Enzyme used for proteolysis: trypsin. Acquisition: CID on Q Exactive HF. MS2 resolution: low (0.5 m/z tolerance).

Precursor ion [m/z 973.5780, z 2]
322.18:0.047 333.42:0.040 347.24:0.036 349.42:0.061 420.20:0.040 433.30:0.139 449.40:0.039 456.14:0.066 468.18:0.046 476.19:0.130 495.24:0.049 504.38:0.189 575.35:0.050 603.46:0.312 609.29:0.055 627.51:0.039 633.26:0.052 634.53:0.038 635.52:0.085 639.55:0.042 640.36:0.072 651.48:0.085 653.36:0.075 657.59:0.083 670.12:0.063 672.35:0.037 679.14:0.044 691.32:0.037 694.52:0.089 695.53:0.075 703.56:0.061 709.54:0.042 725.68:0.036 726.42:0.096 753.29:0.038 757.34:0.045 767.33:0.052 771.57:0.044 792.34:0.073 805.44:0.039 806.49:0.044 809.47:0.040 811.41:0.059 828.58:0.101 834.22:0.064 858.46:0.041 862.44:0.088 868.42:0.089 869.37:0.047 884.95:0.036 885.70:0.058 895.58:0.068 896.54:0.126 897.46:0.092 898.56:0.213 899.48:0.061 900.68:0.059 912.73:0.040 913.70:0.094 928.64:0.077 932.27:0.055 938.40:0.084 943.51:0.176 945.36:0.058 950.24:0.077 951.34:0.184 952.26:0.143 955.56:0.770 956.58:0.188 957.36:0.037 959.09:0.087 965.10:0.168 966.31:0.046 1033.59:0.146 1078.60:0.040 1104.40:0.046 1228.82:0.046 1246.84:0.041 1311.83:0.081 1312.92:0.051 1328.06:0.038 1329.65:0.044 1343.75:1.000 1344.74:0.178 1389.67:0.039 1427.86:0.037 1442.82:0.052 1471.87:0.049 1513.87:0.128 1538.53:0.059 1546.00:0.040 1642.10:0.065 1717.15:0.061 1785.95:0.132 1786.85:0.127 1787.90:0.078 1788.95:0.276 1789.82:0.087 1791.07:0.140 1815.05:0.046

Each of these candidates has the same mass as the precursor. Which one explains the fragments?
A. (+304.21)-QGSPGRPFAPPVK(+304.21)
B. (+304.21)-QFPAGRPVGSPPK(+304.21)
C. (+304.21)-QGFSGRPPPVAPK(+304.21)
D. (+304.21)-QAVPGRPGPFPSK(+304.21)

Choice D, (+304.21)-QAVPGRPGPFPSK(+304.21).

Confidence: confident, 98%
Marked peaks: 1343.75 y10 | 603.46 b3 | 504.38 b2 | 1344.74 y10 13C | 1033.59 y7 | 433.30 b1 | 1513.87 y12 | 896.54 b6-NH3 | 913.70 b6 | 897.46 b6-NH3 13C | 862.44 y5-NH3 | 635.52 y3 | 1311.83 b10 | 895.58 b6-H2O | 1442.82 y11 | 1312.92 b10 13C | 575.35 a3 | 1228.82 y9-H2O | 1246.84 y9